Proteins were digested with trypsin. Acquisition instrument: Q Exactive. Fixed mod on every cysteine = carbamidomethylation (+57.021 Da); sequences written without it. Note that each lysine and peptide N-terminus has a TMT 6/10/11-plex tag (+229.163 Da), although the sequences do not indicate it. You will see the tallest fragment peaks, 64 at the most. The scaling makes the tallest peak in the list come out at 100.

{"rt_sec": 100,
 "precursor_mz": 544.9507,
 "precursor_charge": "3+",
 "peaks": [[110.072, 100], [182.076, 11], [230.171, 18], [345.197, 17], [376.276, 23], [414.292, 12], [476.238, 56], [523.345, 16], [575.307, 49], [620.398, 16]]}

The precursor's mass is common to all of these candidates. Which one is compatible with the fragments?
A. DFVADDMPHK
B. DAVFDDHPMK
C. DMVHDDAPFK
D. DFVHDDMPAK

Answer: C
Matched b and y ions by option: 2 for A, 2 for B, 6 for C and 2 for D.

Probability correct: 0.99
Peak annotations: 110.072: immonium H | 230.171: cleaved tag | 345.197: b1 | 376.276: y1 | 476.238: b2 | 523.345: y2 | 575.307: b3 | 620.398: y3